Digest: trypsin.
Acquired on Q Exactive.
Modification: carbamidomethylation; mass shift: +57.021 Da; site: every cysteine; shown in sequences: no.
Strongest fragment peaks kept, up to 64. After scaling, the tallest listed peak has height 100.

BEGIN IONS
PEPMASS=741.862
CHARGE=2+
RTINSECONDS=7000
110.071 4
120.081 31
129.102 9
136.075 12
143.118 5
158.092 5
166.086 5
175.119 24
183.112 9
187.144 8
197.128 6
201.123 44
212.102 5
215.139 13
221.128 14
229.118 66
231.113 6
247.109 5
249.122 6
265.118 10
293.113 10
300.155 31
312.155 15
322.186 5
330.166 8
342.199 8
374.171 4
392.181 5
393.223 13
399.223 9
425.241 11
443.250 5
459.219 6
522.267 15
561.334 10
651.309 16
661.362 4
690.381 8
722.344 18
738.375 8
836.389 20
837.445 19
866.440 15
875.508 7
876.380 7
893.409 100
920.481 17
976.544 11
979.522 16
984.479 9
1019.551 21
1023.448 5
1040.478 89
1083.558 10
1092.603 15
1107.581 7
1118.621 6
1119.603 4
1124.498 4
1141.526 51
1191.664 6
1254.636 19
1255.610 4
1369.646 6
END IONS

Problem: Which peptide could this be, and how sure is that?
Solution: LDLTFGNAEEAFR (almost certain, 99%)

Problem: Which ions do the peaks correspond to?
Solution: imm F at 120.081, y1-NH3 at 158.092, y1 at 175.119, internal-LT-CO at 187.144, internal-LT-H2O at 197.128, a2 at 201.123, internal-LT at 215.139, internal-TF-CO at 221.128, b2 at 229.118, internal-TF-H2O at 231.113, internal-TF at 249.122, internal-DLT-H2O at 312.155, y2 at 322.186, internal-DLT at 330.166, b3 at 342.199, y3 at 393.223, b4-H2O at 425.241, b4 at 443.250, y4 at 522.267, y5 at 651.309, y6 at 722.344, y7 at 836.389, y8-NH3 at 876.380, y8 at 893.409, y9-NH3 at 1023.448, y9 at 1040.478, y10-NH3 at 1124.498, y10 at 1141.526, y12 at 1369.646

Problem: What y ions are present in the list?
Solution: y1, y2, y3, y4, y5, y6, y7, y8, y9, y10 and y12.

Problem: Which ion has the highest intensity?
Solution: Peak m/z 893.409 -> y8: the last 8 residues (GNAEEAFR), charge 1+.